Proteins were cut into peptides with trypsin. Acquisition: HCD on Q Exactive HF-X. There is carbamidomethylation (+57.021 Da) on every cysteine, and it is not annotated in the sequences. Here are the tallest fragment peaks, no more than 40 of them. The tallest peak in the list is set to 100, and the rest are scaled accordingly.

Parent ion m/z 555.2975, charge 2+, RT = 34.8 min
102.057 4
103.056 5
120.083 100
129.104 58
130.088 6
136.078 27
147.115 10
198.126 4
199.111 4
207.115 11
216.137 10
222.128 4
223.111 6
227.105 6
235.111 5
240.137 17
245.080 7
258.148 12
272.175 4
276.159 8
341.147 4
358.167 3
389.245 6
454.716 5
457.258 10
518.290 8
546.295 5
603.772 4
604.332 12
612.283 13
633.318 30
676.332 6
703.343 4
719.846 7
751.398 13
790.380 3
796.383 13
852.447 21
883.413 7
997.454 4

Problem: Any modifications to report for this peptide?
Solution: No, none to report.

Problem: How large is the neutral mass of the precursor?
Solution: Mass (neutral) 1108.580 Da, computed as (m/z − 1.00728) × 2.

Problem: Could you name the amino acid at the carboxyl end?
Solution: Arginine, written R.

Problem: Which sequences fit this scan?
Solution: EKTFFGQPR, probability 99%

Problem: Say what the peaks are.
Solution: 120.083 (F immonium), 852.447 (y7), 240.137 (b2-H2O), 751.398 (y6), 604.332 (y5), 258.148 (b2), 457.258 (y4), 546.295 (precursor-H2O++), 272.175 (y2), 102.057 (a1)